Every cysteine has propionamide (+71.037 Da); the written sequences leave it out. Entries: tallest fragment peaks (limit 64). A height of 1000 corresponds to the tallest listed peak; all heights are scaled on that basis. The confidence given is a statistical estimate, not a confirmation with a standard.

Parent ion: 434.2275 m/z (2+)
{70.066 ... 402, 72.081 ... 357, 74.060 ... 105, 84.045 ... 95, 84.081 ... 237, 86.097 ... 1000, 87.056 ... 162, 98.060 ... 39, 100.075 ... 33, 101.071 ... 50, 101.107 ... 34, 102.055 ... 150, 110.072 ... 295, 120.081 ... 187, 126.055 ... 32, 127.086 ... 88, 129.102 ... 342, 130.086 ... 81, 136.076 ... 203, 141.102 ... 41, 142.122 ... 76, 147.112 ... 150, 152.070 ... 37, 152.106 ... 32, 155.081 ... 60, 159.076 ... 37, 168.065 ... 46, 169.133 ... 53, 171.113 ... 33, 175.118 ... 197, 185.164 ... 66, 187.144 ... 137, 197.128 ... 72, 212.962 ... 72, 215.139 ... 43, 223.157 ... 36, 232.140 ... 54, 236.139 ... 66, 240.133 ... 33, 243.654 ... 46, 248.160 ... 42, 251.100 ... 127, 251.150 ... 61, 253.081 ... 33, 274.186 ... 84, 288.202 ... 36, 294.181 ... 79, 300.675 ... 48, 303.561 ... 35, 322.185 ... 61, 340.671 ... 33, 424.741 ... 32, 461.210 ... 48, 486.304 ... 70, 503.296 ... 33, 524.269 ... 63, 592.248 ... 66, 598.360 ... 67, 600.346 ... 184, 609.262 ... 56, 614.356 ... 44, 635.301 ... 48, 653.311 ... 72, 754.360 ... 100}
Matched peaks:
mz,ion
147.112,y1 +K
294.181,y2 +F
524.269,y4 +TE
653.311,y5 +E
754.360,y6 +T
215.139,b2 +LT
129.102,y1-H2O
130.086,y1-NH3
635.301,y5-H2O
197.128,b2-H2O
187.144,a2
74.060,imm T
84.045,imm E-H2O
84.081,imm K-NH3
86.097,imm L/I
101.107,imm K
102.055,imm E
120.081,imm F
Proposed peptides:
1. LTETEFK - 98%
Chemical formula: C39H62N8O14; Intensity explained: 44%; Measured neutral mass: 866.440 Da; Order taken from the database: T4-E5

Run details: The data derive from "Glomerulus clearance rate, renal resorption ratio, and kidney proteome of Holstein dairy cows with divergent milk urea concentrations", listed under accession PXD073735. The sample comes from Bos taurus. Recorded for this sample: strain: German Holstein; material: kidney cortex and medulla; medium: total mixed ration, 15% crude protein. Protein cleavage by trypsin. Data were collected on Q Exactive HF.